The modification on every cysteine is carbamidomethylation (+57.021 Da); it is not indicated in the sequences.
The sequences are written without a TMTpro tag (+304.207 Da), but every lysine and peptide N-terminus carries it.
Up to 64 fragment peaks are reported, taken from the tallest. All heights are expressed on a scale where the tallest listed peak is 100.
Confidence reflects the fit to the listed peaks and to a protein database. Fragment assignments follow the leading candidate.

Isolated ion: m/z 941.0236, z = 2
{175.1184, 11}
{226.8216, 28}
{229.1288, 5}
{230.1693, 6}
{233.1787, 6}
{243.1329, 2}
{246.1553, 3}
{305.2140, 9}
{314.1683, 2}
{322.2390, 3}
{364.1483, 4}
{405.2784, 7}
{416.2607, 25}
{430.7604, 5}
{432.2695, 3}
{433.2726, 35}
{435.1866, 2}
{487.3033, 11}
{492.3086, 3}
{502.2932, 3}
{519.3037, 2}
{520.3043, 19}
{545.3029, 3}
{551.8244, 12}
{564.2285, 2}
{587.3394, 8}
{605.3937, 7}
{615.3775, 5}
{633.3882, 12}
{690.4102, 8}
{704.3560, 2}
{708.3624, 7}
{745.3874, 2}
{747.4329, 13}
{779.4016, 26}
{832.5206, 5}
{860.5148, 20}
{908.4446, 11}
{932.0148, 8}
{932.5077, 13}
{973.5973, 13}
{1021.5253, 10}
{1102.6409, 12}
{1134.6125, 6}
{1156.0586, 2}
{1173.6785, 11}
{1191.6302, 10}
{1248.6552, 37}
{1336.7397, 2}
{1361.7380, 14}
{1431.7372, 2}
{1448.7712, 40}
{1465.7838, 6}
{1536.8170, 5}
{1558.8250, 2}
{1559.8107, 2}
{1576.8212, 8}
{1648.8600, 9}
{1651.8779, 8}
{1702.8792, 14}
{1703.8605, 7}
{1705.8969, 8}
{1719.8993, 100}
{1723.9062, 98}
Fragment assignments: 175.1184 (y1) | 229.1288 (y2-NH3) | 243.1329 (int(IE)) | 246.1553 (y2) | 305.2140 (cleaved tag) | 314.1683 (int(IEA)) | 364.1483 (int(EAY)) | 405.2784 (a1) | 416.2607 (y4) | 433.2726 (b1) | 435.1866 (int(AYEA)) | 492.3086 (a2) | 502.2932 (b2-H2O) | 520.3043 (b2) | 545.3029 (y5) | 605.3937 (a3) | 615.3775 (b3-H2O) | 633.3882 (b3) | 690.4102 (b4) | 708.3624 (y6) | 747.4329 (b5) | 779.4016 (y7) | 832.5206 (a6) | 860.5148 (b6) | 908.4446 (y8) | 932.0148 (precursor-H2O^2) | 932.5077 (precursor-NH3^2) | 973.5973 (b7) | 1021.5253 (y9) | 1102.6409 (b8) | 1134.6125 (y10) | 1173.6785 (b9) | 1191.6302 (y11) | 1248.6552 (y12) | 1336.7397 (b10) | 1361.7380 (y13) | 1431.7372 (y14-NH3) | 1448.7712 (y14) | 1465.7838 (b11) | 1536.8170 (b12)
Peptide call: QSLGGLIEAYEAVAR [very strong, 99%]
Formula: C77[13C]7H138N20[15N]2O26 | Theoretical neutral mass: 1880.0328 Da | Precursor error: -0.1 ppm | Backbone bonds with an ion: 14 of 14 | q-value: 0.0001 | Order taken from the database: none

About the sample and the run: The proteins underwent trypsin digestion. Measured on Orbitrap Fusion Lumos.